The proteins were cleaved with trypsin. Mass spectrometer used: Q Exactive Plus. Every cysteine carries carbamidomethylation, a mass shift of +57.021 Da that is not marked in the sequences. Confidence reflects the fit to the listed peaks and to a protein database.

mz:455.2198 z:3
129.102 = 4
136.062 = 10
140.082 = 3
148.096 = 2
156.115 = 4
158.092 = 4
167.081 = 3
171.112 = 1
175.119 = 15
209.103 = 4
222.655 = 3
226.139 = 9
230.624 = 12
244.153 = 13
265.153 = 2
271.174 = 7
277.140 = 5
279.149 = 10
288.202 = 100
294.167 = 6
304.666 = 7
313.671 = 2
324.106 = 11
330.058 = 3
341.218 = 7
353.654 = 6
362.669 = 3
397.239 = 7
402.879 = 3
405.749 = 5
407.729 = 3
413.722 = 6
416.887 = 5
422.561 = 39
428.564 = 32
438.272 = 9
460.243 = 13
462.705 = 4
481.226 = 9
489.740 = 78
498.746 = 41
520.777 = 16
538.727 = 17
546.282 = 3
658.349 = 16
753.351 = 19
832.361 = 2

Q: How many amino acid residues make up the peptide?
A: Peptide length = 11 residues.

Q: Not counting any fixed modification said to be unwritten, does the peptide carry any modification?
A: Yes. What should be reported: phosphorylation on S2.

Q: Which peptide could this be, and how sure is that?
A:
- RS[Phospho]PERPTGDLR | 99%

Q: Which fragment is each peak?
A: y1 175.119, y2 288.202, y6 658.349, y7^2 407.729, y9^2 520.777, b2 324.106, b5^2 353.654, b9^2 538.727, y1-NH3 158.092, y2-NH3 271.174, b5-H3PO4^2 304.666, b9-H3PO4^2 489.740, b10-H3PO4^2 546.282, parent-H3PO4^3 422.561

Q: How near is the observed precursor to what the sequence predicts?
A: The theoretical m/z is 455.2208, which gives an error of -2.2 ppm.